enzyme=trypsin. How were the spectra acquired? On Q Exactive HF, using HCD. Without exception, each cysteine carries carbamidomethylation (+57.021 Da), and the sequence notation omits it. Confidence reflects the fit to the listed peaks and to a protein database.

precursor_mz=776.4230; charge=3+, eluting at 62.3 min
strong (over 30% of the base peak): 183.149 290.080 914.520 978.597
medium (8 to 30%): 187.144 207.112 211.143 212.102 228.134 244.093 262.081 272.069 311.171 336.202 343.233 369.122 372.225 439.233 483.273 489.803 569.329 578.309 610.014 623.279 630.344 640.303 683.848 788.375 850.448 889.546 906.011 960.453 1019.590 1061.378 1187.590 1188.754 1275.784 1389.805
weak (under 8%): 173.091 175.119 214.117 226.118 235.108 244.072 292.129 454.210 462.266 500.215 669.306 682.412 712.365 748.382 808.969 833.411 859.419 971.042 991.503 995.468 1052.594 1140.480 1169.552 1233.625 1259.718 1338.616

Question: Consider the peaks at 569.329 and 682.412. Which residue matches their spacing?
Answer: Gap 113.083: leucine or isoleucine (L/I), residue mass 113.084.

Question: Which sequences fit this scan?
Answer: ECPIPNVQNSPIPAKLPEPVK - 0.99

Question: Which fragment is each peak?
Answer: y3 = 343.233, y5 = 569.329, y6 = 682.412, y9 = 978.597, y9 2+ = 489.803, y12 = 1275.784, y13 = 1389.805, y15 2+ = 808.969, y17 2+ = 914.520, y19 2+ = 1019.590, b2 = 290.080, b4 = 500.215, y17-NH3 2+ = 906.011, b2-H2O = 272.069, b3-H2O = 369.122, a2 = 262.081, internal PI-CO = 183.149, internal PI = 211.143, internal PN = 212.102, internal NV = 214.117, internal VQ = 228.134, internal PNV = 311.171, internal PNVQ = 439.233, internal PNVQNS = 640.303